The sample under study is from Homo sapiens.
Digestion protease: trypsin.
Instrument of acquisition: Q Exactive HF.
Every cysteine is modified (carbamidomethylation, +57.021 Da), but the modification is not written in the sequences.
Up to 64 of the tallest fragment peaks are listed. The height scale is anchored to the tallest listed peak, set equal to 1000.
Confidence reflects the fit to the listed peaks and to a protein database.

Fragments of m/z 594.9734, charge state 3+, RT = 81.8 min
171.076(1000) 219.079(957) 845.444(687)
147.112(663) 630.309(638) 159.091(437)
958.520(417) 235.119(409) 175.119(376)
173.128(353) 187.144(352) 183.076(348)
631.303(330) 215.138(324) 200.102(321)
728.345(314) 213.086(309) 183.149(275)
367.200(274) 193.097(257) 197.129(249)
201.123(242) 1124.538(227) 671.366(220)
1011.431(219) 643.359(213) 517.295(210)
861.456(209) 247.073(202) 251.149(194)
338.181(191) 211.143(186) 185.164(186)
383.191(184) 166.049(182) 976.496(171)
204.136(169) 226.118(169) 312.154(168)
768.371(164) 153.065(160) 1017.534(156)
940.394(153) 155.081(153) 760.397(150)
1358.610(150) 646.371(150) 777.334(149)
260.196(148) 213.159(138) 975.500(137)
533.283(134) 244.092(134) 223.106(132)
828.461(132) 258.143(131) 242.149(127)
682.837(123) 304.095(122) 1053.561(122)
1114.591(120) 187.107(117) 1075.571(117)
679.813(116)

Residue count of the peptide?
Number of residues: 17.

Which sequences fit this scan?
ITIPPHLAYGENGTGDK [almost certain, 99%]

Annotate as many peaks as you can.
147.112 y1
187.144 a2
197.129 b2-18
215.138 b2
679.813 y13^2
728.345 y14^2
777.334 y8
940.394 y9
1011.431 y10
1358.610 y13